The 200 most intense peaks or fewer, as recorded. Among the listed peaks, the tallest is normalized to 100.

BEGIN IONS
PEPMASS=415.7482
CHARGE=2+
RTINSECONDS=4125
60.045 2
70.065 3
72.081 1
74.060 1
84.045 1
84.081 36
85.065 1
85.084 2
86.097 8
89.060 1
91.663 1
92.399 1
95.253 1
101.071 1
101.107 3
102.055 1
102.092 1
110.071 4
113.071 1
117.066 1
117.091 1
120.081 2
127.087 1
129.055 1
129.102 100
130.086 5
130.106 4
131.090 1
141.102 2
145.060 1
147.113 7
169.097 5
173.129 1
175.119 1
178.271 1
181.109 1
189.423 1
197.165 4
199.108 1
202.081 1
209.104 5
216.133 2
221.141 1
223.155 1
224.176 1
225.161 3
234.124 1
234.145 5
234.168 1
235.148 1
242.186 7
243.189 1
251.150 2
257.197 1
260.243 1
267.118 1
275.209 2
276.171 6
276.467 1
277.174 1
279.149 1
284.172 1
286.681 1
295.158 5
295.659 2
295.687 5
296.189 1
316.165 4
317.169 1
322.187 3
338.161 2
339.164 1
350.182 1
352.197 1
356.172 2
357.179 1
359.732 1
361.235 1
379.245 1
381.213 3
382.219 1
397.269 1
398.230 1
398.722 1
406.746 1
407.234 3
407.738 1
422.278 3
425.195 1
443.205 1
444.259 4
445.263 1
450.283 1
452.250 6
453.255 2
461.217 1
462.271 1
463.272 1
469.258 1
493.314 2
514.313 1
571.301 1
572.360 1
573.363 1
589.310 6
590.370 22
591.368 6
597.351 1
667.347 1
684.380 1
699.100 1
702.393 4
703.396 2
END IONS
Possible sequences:
#1 KLHAFSK, 0.99
Modifications: none; Formula: C39H63N11O9; Theoretical neutral mass: 829.4810 Da; Neutral mass: 829.482 Da; Residues the ladder does not order: none
Peaks accounted for:
- 60.045: imm S
- 84.081: imm K-NH3
- 85.084: imm K-NH3 13C
- 86.097: imm L/I
- 101.107: a(1)
- 110.071: imm H
- 120.081: imm F
- 129.102: y(1)-H2O
- 130.086: y(1)-NH3
- 130.106: y(1)-H2O 13C
- 131.090: y(1)-NH3 13C
- 147.113: y(1)
- 216.133: y(2)-H2O
- 224.176: b(2)-H2O
- 225.161: b(2)-NH3
- 234.145: y(2)
- 235.148: y(2) 13C
- 242.186: b(2)
- 243.189: b(2) 13C
- 295.158: y(5)^2
- 295.659: y(5)^2 13C
- 322.187: internal LHA
- 356.172: internal HAF
- 357.179: internal HAF 13C
- 361.235: b(3)-H2O
- 379.245: b(3)
- 381.213: y(3)
- 382.219: y(3) 13C
- 406.746: precursor-H2O^2
- 407.234: precursor-NH3^2
- 407.738: precursor-NH3^2 13C
- 443.205: internal HAFS
- 450.283: b(4)
- 452.250: y(4)
- 453.255: y(4) 13C
- 469.258: internal LHAF
- 571.301: y(5)-H2O
- 589.310: y(5)
- 597.351: b(5)
- 684.380: b(6)
- 702.393: y(6)
- 703.396: y(6) 13C

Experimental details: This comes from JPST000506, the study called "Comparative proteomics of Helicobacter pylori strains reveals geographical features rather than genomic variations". Experimental condition: organism: Helicobacter pylori. Protease for the digest: trypsin.